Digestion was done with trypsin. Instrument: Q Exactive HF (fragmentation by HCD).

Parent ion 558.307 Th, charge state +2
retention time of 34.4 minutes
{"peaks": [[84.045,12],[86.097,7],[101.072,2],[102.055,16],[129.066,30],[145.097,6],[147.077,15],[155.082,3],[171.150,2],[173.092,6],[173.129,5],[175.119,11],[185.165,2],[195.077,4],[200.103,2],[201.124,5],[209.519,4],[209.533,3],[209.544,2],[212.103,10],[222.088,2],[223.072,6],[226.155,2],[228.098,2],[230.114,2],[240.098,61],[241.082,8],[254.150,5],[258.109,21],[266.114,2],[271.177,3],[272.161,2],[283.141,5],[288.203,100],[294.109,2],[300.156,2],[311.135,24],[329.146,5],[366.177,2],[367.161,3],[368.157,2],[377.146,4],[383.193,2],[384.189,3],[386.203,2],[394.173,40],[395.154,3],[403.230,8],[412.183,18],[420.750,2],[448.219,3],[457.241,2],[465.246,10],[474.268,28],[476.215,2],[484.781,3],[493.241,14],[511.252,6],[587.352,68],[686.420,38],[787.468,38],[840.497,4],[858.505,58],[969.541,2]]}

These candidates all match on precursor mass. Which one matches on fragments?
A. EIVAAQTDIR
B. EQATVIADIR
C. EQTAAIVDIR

Answer: B
Counting the matched b and y ions gives 3 for A, 10 for B and 6 for C.

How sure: high
Fragment annotation: 84.045 immonium E-18, 86.097 immonium L/I, 101.072 immonium Q, 102.055 a1, 145.097 internal-AT-28, 155.082 internal-AT-18, 173.092 internal-AT, 173.129 internal-TV-28, 175.119 y1, 200.103 internal-QA, 201.124 internal-TV, 230.114 a2, 240.098 b2-18, 241.082 b2-17, 254.150 internal-ATV-18, 258.109 b2, 271.177 y2-17, 272.161 internal-ATV, 288.203 y2, 300.156 internal-IAD, 311.135 b3-18, 329.146 b3, 386.203 y3-17, 403.230 y3, 412.183 b4-18, 420.750 y8-18(2+), 457.241 y4-17, 474.268 y4, 484.781 y9-18(2+), 511.252 b5-18, 587.352 y5, 686.420 y6, 787.468 y7, 840.497 y8-18, 858.505 y8, 969.541 y9-17